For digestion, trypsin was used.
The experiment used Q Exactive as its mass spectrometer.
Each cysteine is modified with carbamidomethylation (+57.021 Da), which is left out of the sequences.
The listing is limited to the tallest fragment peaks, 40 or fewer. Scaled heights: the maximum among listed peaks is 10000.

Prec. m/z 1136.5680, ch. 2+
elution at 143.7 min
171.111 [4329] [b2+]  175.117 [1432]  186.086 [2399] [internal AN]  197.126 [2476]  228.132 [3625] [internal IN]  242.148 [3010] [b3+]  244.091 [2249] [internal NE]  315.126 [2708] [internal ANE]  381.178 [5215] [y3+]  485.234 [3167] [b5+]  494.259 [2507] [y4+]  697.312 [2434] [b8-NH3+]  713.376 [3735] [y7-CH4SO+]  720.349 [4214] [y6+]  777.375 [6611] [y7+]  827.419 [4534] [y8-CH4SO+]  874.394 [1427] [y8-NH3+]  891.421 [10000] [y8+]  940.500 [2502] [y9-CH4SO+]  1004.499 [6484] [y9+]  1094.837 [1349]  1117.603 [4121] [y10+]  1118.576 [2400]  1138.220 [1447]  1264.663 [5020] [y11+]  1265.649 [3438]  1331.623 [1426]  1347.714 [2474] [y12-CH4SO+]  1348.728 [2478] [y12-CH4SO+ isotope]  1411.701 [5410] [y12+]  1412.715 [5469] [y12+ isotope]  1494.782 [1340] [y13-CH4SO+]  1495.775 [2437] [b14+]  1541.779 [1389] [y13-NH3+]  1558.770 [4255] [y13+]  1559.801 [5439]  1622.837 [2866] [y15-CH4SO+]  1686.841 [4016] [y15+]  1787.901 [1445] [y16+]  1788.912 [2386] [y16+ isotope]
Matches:
1) AVANETGAFFFLINGPEIM[Oxidation]SK (0.99)
PTMs: oxidation on M19; Formula: C104H158N24O31S; Precursor mass error: -1.4 ppm; Cleavages seen: 14 of 20; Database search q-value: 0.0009; Neutral mass: 2271.121 Da; Order not fixed by the main ion series: A1-V2, N4-E5, G7-A8, P16-E17, M19-K21